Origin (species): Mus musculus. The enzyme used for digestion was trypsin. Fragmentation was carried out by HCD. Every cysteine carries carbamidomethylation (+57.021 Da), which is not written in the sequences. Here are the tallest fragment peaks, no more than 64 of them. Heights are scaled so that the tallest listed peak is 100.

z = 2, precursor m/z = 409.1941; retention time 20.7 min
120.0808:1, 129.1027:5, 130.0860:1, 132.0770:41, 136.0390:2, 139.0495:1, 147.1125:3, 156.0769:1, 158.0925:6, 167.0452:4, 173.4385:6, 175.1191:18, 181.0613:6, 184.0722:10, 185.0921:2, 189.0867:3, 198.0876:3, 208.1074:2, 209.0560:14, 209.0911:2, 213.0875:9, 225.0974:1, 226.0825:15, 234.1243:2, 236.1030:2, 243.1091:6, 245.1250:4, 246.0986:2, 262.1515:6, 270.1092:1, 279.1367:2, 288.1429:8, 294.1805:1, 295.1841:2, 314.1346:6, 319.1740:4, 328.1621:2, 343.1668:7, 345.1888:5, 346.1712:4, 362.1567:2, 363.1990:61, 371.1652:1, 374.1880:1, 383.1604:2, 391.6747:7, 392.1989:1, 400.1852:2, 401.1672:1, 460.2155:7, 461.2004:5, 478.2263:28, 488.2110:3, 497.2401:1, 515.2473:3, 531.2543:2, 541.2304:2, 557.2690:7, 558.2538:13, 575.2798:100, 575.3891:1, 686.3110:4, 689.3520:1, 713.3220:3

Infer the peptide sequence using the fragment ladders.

Neutral precursor mass: 816.374 Da, from m/z 409.1941 at charge 2+.

The y ions, taken from the C-terminus, build up from water plus a proton (19.018):
y1 175.1191: +156.1013 = R
y2 262.1515: +87.0324 = S
y3 363.1990: +101.0475 = T
y4 478.2263: +115.0273 = D
y5 575.2798: +97.0535 = P
What is left from the last y ion to MH+: 242.10 = a gap (could be N + Q, in either order)

That gives <gap 242.10>PDTSR; these steps do not settle the rest.

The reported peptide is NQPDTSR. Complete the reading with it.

Gap 242.10 -> NQ (242.102)
Total: 816.373 Da calculated, 816.374 Da from the precursor.

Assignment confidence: almost certain
Identified fragments:
| m/z | ion |
|---|---|
| 575.2798 | y_5+ |
| 363.1990 | y_3+ |
| 478.2263 | y_4+ |
| 175.1191 | y_1+ |
| 226.0825 | b_2-NH3+ |
| 558.2538 | y_5-NH3+ |
| 213.0875 | internal PD |
| 288.1429 | y_5++ |
| 460.2155 | y_4-H2O+ |
| 557.2690 | y_5-H2O+ |
| 343.1668 | y_6-H2O++ |
| 314.1346 | internal PDT |
| 243.1091 | b_2+ |
| 262.1515 | y_2+ |
| 158.0925 | y_1-NH3+ |
| 461.2004 | y_4-NH3+ |
| 345.1888 | y_3-H2O+ |
| 245.1250 | y_2-NH3+ |
| 346.1712 | y_3-NH3+ |
| 686.3110 | y_6-NH3+ |
| 189.0867 | internal TS |
| 185.0921 | internal PD-CO |
| 279.1367 | y_5-H2O++ |
| 400.1852 | precursor-H2O++ |
| 225.0974 | b_2-H2O+ |
| 401.1672 | internal PDTS |